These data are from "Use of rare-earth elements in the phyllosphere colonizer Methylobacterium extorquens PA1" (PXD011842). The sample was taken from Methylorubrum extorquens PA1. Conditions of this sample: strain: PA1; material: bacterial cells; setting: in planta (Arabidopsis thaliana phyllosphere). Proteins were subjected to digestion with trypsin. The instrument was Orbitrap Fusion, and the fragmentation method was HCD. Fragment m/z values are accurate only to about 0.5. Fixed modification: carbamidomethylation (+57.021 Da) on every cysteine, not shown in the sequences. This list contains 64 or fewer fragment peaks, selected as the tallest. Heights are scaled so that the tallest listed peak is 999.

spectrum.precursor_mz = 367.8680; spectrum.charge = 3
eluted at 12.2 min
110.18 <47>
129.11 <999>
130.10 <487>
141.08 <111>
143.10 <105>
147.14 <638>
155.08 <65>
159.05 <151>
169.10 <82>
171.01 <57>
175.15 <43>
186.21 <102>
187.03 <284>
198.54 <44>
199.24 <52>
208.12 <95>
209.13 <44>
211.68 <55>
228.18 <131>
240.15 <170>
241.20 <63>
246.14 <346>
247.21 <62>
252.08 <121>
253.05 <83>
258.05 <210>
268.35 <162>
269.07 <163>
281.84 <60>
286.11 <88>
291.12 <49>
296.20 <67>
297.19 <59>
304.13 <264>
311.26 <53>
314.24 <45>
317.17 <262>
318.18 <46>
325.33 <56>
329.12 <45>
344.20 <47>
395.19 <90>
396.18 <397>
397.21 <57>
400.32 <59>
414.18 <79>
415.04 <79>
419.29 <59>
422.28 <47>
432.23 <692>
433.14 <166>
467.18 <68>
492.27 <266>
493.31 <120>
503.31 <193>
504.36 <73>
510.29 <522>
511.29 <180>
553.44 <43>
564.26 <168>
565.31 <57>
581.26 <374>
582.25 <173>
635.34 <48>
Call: EGVKNAADAVK
Probability correct: 99%
PTMs: none | Calculated monoisotopic mass: 1100.5826 Da | Precursor mass error: -0.4 ppm | Bonds covered: 7 of 10 | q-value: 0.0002 | Taxon: Methylorubrum extorquens
Matched peaks: {"129.11": "y1-H2O", "432.23": "y4", "147.14": "y1", "396.18": "b4-H2O", "581.26": "b6-H2O", "246.14": "y2", "187.03": "b2", "317.17": "y3", "258.05": "a3", "503.31": "y5", "582.25": "b6-H2O+i", "433.14": "y4+i", "159.05": "a2 or y3(2+)", "228.18": "y2-H2O", "252.08": "y5(2+)", "286.11": "b3", "169.10": "b2-H2O", "504.36": "y5+i"}